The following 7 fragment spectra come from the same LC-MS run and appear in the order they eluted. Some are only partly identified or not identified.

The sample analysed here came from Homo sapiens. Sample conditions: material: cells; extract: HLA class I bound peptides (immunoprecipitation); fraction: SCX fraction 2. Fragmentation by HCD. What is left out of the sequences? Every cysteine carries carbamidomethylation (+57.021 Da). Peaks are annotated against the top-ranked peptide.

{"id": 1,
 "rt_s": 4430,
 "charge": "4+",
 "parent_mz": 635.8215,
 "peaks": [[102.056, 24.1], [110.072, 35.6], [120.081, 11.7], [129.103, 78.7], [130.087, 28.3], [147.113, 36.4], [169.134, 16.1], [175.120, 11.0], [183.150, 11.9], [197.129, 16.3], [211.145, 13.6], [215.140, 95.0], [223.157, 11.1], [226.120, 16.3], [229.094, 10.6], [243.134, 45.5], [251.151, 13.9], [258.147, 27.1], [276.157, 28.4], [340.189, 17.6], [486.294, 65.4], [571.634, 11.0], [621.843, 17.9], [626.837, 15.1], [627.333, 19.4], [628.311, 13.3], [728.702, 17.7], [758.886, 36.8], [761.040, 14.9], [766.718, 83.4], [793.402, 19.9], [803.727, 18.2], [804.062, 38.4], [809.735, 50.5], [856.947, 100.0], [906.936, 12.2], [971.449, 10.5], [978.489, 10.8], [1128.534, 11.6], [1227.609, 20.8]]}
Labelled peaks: 102.06: immonium E | 129.10: y1-18 | 130.09: y1-17 | 147.11: y1 | 169.13: int(PV-28) | 183.15: int(PL-28) | 197.13: int(PV) | 211.15: int(PL) | 215.14: a2 | 229.09: int(NN) | 243.13: b2 | 258.15: y2-18 | 276.16: y2 | 340.19: int(PLE) | 486.29: y4 | 571.63: y15^3+ | 728.70: y19^3+ | 758.89: y13^2+ | 766.72: y20^3+ | 809.74: y21^3+ | 856.95: y15^2+
ID: LENNDNKPVTNSRDTQEVPLEK [90%]
Error: +2.2 ppm; Measured neutral mass: 2539.257 Da

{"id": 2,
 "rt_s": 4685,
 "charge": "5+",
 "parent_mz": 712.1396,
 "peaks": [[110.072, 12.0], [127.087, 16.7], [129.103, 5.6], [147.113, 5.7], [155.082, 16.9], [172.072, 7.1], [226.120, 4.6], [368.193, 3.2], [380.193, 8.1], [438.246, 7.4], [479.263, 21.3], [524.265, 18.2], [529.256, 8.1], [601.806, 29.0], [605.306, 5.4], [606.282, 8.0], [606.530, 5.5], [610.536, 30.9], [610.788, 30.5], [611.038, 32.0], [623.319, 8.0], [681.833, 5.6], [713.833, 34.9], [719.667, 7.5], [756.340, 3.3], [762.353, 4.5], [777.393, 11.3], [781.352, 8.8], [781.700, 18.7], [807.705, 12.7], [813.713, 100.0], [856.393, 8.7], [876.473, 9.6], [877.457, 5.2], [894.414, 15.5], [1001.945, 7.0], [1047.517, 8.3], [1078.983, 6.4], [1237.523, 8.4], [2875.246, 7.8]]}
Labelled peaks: 110.07: immonium H | 127.09: a2 | 129.10: y1-18 | 147.11: y1 | 155.08: b2 | 172.07: int(NG) | 226.12: int(QP) | 368.19: int(PGVN) | 380.19: b5 | 438.25: y4 | 479.26: b6 | 529.26: y16^3+ | 601.81: y12^2+ | 605.31: b8-18 | 623.32: b8 | 762.35: y23^3+ | 777.39: b10 | 781.35: y24^3+ | 813.71: y25^3+ | 856.39: y27^3+ | 876.47: b11 | 894.41: y28^3+ | 1047.52: b13
ID: GPPGAVGSPGVNGAPGEAGRDGNPGNDGPPGRDGQPGHK [90%]
Error: +0.8 ppm; Protein's organism: Homo sapiens; Measured neutral mass: 3555.662 Da

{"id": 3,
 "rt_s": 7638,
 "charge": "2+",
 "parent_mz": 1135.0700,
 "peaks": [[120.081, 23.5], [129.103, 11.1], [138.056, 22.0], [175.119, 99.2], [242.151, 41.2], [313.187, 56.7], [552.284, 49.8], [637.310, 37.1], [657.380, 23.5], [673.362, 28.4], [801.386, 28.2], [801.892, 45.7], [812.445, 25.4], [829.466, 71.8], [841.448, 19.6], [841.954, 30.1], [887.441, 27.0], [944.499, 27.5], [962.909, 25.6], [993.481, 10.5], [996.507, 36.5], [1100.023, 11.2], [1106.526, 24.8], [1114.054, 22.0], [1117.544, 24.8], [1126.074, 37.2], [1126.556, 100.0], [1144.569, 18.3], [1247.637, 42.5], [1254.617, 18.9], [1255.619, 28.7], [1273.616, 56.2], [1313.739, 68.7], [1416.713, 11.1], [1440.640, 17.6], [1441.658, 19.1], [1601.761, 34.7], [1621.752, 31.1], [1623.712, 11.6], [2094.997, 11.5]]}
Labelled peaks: 175.12: y1 | 242.15: b2 | 313.19: b3 | 637.31: y11^2+ | 673.36: y6 | 812.45: y7-17 | 829.47: y7 | 944.50: y8 | 996.51: b9 | 1126.07: p-18^2+ | 1126.56: p-17^2+ | 1144.57: y10 | 1255.62: y11-18 | 1273.62: y11 | 1440.64: b13 | 1441.66: y13-18 | 2095.00: b19
ID: IQALQQQADEAEDRAQGLQ(deam)R [70%]; alternatively IQALQQQADEAEDRAQ(deam)GLQR [20%]
The peaks do not settle the modification site.
Protein's organism: Homo sapiens; Measured neutral mass: 2268.125 Da

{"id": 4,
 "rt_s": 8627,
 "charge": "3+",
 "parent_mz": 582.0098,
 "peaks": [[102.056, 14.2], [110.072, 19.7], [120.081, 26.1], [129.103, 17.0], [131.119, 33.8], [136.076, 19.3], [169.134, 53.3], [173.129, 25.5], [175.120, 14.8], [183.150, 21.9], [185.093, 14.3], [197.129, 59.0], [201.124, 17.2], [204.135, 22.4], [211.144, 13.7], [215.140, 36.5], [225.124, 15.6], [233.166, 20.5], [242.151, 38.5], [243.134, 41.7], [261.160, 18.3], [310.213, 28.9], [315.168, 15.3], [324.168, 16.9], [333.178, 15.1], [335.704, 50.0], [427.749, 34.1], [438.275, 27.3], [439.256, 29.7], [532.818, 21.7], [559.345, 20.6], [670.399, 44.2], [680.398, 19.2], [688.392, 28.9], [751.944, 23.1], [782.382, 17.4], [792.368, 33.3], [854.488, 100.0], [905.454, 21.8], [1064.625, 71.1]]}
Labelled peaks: 175.12: y1 | 225.12: b2-17 | 242.15: b2 | 310.21: int(PVL) | 335.70: y7^2+ | 427.75: y9^2+ | 438.28: b4 | 439.26: int(PVLQ(deam)) | 532.82: y11^2+ | 670.40: y7 | 680.40: b6 | 751.94: y15^2+ | 854.49: y9 | 1064.63: y11
ID: LQPVLQ(deam)PLPSPGVGGKR [90%]
Error: +1.9 ppm; Protein's organism: Homo sapiens; Measured neutral mass: 1743.008 Da

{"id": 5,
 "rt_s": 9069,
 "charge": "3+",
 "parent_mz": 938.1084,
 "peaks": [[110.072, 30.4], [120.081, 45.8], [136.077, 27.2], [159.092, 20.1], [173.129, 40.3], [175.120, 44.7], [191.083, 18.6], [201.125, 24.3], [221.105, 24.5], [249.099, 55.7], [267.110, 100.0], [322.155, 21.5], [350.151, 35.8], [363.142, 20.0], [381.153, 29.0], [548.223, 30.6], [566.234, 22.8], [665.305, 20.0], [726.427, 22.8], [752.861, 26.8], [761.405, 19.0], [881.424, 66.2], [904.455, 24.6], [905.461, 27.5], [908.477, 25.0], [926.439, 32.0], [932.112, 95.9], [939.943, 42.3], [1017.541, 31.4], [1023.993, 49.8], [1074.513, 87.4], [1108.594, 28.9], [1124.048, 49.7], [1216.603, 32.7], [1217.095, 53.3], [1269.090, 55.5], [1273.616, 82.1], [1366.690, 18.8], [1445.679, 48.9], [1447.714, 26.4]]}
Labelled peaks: 110.07: immonium H | 159.09: immonium W | 173.13: int(VT-28) | 175.12: y1 | 191.08: b3^2+ | 201.13: int(VT) | 249.10: b2-18 | 267.11: b2 | 363.14: b3-18 | 381.15: b3 | 548.22: b5-18 | 566.23: b5 | 665.31: b6 | 752.86: y13^2+ | 881.42: y15^2+ | 932.11: p-18^3+ | 1023.99: y18^2+ | 1074.51: y19^2+ | 1124.05: y20^2+ | 1273.62: y23^2+
ID: EHNGQVTGIDWAPESNRIVTCGTDR [90%]
Error: +1.4 ppm; Protein's organism: Homo sapiens; Measured neutral mass: 2811.303 Da

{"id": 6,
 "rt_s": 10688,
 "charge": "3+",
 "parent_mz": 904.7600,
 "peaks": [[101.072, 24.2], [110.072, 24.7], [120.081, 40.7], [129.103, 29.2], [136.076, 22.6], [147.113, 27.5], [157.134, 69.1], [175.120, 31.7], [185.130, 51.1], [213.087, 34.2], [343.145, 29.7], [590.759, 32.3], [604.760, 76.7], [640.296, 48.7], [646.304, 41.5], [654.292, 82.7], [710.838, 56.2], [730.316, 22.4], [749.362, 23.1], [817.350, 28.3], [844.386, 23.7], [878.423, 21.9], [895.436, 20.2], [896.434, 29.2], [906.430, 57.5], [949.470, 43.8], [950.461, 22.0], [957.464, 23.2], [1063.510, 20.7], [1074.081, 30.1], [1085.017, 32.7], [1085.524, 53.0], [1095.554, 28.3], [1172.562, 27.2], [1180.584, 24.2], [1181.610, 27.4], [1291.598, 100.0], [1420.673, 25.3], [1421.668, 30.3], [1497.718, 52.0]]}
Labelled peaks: 110.07: immonium H | 120.08: immonium F | 129.10: y1-18 | 147.11: y1 | 157.13: a2 | 185.13: b2 | 213.09: int(DP) | 343.15: int(PMN) | 604.76: b10^2+ | 640.30: b6 | 646.30: y11^2+ | 654.29: b11^2+ | 710.84: b12^2+ | 949.47: y8 | 1063.51: y9 | 1085.02: y18^2+ | 1085.52: y18^2+ iso1 | 1291.60: y11 | 1420.67: b12 | 1421.67: b12 iso1
ID: ALENDPDCRHVIPMNPNTDDLFK via the M+1 peak [90%]
Protein's organism: Homo sapiens; Measured neutral mass: 2711.258 Da (M+1 peak)

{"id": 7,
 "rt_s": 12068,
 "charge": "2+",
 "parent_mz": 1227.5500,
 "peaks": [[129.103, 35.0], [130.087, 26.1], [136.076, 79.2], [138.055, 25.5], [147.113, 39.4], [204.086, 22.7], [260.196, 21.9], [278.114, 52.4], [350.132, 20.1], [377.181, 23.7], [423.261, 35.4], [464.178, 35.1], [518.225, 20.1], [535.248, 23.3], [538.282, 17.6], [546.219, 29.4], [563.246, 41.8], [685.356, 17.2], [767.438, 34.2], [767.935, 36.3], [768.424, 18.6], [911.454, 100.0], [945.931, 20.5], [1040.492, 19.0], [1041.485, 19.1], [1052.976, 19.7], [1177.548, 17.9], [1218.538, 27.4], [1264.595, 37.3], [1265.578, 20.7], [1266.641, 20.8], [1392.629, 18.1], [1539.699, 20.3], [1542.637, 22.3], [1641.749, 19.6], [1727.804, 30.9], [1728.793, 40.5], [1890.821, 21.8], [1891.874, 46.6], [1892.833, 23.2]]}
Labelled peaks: 129.10: y1-18 | 130.09: y1-17 | 136.08: immonium Y | 147.11: y1 | 260.20: y2 | 278.11: int(YN) | 350.13: b3 | 377.18: int(YNV) | 423.26: y3 | 464.18: b4 | 535.25: a5 | 538.28: y4 | 546.22: b5-17 | 563.25: b5 | 685.36: y5 | 911.45: y7 | 945.93: y15^2+ | 1040.49: y8 | 1177.55: y9 | 1218.54: p-17^2+ | 1264.60: y10 | 1392.63: y11 | 1539.70: y12 | 1542.64: b13 | 1727.80: y14 | 1728.79: y14 iso1 | 1890.82: y15
ID: GEYNVYSTFQSHEPEFDYLK via the M+1 peak [90%]
Measured neutral mass: 2453.085 Da (M+1 peak)